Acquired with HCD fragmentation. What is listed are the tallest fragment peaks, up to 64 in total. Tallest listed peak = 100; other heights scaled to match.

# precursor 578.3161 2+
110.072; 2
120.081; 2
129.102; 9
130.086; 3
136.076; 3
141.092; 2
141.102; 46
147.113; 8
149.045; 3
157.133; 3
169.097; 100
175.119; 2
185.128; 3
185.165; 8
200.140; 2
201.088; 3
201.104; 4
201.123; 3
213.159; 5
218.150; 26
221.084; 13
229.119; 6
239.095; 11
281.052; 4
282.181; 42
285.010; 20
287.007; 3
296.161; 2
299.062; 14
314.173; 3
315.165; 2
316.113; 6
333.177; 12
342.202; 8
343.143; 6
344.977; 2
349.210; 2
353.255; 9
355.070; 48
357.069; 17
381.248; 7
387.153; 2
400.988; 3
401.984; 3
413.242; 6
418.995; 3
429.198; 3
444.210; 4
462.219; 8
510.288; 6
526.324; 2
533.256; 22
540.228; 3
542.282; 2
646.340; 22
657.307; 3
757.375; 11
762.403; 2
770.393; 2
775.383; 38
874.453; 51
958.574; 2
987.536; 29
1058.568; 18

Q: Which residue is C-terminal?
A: Lysine, written K.

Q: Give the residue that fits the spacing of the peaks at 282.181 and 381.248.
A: Subtraction gives 99.067, which matches the residue mass of valine (V) (99.068).

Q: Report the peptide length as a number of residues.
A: A total of 11 residues.

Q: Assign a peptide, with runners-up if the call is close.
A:
- PAIVELAEDAK, 99%

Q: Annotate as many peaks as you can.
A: y(1)-H2O (129.10) | y(1)-NH3 (130.09) | a(2) (141.10) | y(1) (147.11) | internal-AI-CO (157.13) | b(2) (169.10) | internal-AI (185.13) | internal-IV-CO (185.17) | y(2)-H2O (200.14) | internal-AE (201.09) | y(2)-NH3 (201.12) | internal-IV (213.16) | y(2) (218.15) | internal-VE (229.12) | b(3) (282.18) | internal-ELA-H2O (296.16) | internal-ELA (314.17) | y(3)-H2O (315.17) | internal-AED (316.11) | y(3) (333.18) | internal-IVE (342.20) | a(4) (353.26) | b(4) (381.25) | internal-AEDA (387.15) | internal-AIVE (413.24) | internal-LAED (429.20) | y(4)-H2O (444.21) | y(4) (462.22) | b(5) (510.29) | y(5) (533.26) | y(6) (646.34) | y(7)-H2O (757.38) | y(7) (775.38) | y(8) (874.45) | y(9) (987.54) | y(10) (1058.57)

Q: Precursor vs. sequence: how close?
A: Error -0.6 ppm vs. calculated m/z 578.3164.

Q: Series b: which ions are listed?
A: b2, b3, b4 and b5.

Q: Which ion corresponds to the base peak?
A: The peak at m/z 169.097 is the ion b(2), which here means the first 2 residues (PA), charge 1+.